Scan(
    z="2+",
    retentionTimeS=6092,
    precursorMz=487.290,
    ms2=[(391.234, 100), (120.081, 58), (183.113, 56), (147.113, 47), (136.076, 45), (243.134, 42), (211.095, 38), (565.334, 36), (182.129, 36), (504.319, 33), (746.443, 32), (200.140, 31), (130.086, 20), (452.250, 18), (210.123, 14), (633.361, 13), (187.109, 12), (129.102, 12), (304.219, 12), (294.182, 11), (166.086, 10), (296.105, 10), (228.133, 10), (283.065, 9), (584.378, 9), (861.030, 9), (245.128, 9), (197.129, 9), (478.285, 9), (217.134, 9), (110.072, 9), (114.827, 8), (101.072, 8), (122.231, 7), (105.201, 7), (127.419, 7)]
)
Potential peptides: {"QVLELPFK": "firm, 99%"}
Modifications: none; Elemental formula: C47H76N10O12; Share of listed intensity explained: 63%; Cleavage: one end was not made by the enzyme
Labelled peaks: 391.23: y3+, 120.08: imm(F), 147.11: y1+, 243.13: internal-LE, 565.33: b5-H2O+, 504.32: y4+, 746.44: y6+, 200.14: a2+, 130.09: y1-NH3+, 452.25: b4-H2O+, 210.12: b2-H2O+, 633.36: y5+, 129.10: y1-H2O+, 294.18: y2+, 228.13: b2+, 245.13: internal-PF, 478.29: precursor-H2O++, 217.13: internal-PF-CO, 101.07: a1+

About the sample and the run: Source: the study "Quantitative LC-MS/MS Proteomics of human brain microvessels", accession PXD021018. Taxonomy: Homo sapiens. Experimental condition: material: brain microvessels; extract: tryptic peptides (FASP). Proteolysis was carried out with trypsin. Fragmentation by HCD; spectra measured on Q Exactive HF.